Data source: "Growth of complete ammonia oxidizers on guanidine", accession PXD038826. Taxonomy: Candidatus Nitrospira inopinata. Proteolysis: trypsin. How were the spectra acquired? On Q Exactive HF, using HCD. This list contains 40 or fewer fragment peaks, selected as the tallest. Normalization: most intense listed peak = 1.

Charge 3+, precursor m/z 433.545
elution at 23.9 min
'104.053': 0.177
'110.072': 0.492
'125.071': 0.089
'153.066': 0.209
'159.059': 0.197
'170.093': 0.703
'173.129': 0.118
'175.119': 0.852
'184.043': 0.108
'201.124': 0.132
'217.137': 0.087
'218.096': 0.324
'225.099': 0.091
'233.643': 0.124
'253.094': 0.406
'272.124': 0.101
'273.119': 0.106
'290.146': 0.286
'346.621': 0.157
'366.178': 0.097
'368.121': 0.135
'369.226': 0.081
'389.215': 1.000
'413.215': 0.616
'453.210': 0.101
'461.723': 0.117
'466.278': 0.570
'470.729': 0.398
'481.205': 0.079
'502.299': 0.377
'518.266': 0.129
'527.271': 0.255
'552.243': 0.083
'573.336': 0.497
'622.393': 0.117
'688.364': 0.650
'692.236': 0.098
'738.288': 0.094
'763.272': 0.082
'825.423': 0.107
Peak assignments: 389.215 -> y3+, 175.119 -> y1+, 688.364 -> y6+, 413.215 -> y7++, 573.336 -> y5+, 110.072 -> immonium H, 253.094 -> internal-DH, 470.729 -> y8++, 502.299 -> y4+, 218.096 -> a2+, 290.146 -> y2+, 527.271 -> y9++, 104.053 -> immonium M, 368.121 -> internal-DHD, 518.266 -> y9-H2O++, 461.723 -> y8-H2O++, 825.423 -> y7+, 273.119 -> y2-NH3+, 366.178 -> internal-LDH, 225.099 -> internal-DH-CO, 481.205 -> internal-LDHD
Putative IDs:
1) NMLDHDAIVDR: secure, 99%
Modifications: none
Cleavages seen: 9 of 10
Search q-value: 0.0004
Species: Candidatus Nitrospira
Observed mass: 1297.613 Da